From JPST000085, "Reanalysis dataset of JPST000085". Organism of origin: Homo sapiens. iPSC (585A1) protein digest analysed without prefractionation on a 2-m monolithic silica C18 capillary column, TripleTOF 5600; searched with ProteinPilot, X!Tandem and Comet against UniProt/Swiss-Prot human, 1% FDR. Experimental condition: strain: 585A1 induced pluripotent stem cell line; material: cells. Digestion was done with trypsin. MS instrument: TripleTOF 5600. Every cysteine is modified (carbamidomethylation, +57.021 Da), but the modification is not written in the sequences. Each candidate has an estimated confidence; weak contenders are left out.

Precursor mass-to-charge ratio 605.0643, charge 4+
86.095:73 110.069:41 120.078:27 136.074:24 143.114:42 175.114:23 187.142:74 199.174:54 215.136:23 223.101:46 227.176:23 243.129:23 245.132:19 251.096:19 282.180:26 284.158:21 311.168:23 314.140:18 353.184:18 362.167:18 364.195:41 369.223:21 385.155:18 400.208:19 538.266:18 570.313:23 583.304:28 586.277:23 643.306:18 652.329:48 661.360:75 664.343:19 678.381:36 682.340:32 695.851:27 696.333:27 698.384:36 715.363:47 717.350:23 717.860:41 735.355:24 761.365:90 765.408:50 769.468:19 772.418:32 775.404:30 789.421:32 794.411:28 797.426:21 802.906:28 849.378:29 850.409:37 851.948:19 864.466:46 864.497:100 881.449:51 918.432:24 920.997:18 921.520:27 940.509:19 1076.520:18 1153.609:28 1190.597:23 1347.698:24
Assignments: 86.095 -> L/I immonium; 227.176 -> b2+; 652.329 -> y11++; 695.851 -> y12++; 698.384 -> b7+; 717.350 -> y6-NH3+; 761.365 -> y13++; 797.426 -> b8+; 849.378 -> y7+; 1076.520 -> y9+
Ranking:
  ILGADLDVVMSLNNLDEESNKK (confidence 0.90)
Calculated monoisotopic mass: 2416.2156 Da; Share of listed intensity explained: 19%; Backbone bonds with an ion: 8 of 21; Protein's organism: Homo sapiens; Precursor neutral mass: 2416.228 Da